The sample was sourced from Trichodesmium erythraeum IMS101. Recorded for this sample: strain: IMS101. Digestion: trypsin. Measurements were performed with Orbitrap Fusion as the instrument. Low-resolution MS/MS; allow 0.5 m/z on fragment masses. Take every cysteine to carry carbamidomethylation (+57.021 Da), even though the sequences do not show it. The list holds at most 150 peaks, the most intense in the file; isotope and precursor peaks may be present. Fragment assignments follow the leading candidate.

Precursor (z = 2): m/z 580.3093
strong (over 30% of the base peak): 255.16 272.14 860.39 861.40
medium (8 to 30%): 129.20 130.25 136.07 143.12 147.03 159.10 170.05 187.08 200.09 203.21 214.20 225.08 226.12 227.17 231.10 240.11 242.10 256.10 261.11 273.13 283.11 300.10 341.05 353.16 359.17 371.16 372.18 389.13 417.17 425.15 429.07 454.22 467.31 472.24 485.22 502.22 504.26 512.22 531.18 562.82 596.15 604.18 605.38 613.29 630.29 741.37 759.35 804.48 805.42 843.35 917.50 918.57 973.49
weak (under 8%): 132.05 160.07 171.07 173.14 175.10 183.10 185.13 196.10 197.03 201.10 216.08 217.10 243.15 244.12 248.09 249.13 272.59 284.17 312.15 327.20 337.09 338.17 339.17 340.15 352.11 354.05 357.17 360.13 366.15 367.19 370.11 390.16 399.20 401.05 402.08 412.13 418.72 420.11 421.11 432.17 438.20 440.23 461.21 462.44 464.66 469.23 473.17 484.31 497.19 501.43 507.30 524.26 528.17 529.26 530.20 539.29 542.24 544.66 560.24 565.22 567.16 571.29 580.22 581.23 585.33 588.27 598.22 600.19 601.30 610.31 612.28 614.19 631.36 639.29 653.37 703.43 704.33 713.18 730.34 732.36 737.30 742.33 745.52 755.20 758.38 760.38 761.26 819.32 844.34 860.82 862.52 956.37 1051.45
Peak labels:
147.03: y1 +K
261.11: y2 +N
389.13: y3 +Q
502.22: y4 +L
630.29: y5 +Q
759.35: y6 +E
860.39: y7 +T
973.49: y8 +I
300.10: b2 +WI
371.16: y3-18
372.18: y3-17
485.22: y4-17
613.29: y5-17
741.37: y6-18
843.35: y7-17
512.22: b4-18
272.14: a2
390.16: y3 isotope
614.19: y5-17 isotope
631.36: y5 isotope
760.38: y6 isotope
844.34: y7-17 isotope
Ranked matches: {"WITEQLQNK": "confident"}
Modified residues: none
Chemical formula: C52H82N14O16
Calculated mass: 1158.6033 Da
Share of listed intensity explained: 28%
Bond coverage: 8 of 8
From protein: peptidylprolyl isomerase (Tery_3559, Q10YN0)
Protein's organism: Trichodesmium erythraeum